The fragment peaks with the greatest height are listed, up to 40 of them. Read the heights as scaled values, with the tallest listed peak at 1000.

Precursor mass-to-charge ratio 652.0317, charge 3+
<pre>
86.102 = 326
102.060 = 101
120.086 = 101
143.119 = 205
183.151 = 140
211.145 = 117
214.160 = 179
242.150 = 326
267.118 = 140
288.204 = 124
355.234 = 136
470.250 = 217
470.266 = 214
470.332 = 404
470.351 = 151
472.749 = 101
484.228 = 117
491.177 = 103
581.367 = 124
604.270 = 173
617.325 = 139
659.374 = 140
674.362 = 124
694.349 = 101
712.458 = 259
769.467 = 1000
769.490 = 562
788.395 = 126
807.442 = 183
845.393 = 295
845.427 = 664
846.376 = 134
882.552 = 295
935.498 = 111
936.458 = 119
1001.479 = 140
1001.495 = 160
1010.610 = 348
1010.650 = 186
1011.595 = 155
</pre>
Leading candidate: (cam)-IALDFGNGVGALGLEPILK [more likely than not]
Ion assignments: a1 (143.119) | int PI-CO (183.151) | int PI (211.145) | b2 (242.150) | b3 (355.234) | b4 (470.266) | y4 (470.332) | y5-H2O (581.367) | b5 (617.325) | b6 (674.362) | y6 (712.458) | y7 (769.490) | b7 (788.395) | b8 (845.427) | y8 (882.552) | b10 (1001.495) | y10 (1010.610)

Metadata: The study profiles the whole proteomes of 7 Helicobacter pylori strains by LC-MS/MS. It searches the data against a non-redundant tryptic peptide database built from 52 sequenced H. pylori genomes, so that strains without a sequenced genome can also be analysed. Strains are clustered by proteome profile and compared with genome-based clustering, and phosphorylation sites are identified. Sample conditions: organism: Helicobacter pylori. Digested with trypsin.